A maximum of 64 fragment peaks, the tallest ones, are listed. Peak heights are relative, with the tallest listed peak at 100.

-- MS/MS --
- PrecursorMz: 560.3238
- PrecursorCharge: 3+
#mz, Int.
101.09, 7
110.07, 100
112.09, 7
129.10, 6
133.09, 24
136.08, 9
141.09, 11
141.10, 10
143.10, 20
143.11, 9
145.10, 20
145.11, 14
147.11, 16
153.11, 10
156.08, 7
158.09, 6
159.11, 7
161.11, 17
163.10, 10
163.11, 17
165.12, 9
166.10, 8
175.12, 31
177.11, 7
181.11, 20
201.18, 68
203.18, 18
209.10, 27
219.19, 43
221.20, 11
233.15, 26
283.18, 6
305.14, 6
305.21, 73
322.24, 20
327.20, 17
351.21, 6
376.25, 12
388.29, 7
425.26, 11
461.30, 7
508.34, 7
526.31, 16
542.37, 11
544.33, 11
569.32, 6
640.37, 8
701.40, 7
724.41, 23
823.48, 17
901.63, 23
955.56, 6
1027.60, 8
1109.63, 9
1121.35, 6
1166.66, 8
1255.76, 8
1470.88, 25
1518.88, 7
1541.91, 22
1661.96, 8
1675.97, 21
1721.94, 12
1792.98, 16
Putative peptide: HANTK[iTRAQ8plex]VGLEHLR - confident, 99%
Formula: C66[13C]7H123N24[15N]O20
Calculated mass: 1677.9581 Da
Mass error: -5.1 ppm
Intensity explained: 36%
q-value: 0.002
Protein: Collagen alpha-3(VI) chain (COL6A3, P12111)
Residues: 1716-1727
Protein's organism: Homo sapiens
Residues the ladder does not order: N3-K5, G7-E9, H10-L11
Assigned peaks:
110.07  immonium H
112.09  immonium R-NH3
158.09  y1-NH3
175.12  y1
181.11  a2
209.10  b2
305.14  b3-H2O
305.21  tag ion
425.26  y3
724.41  y6
823.48  y7
955.56  b6
1470.88  y10
1541.91  y11

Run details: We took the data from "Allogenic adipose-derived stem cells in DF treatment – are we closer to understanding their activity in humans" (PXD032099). Source species: Homo sapiens. Conditions of this sample: material: wound scraping; clinical group: neuropathic diabetic foot ulcer. Enzyme: trypsin. MS used: Q Exactive. Note that fragments of known charge are reported as if singly charged.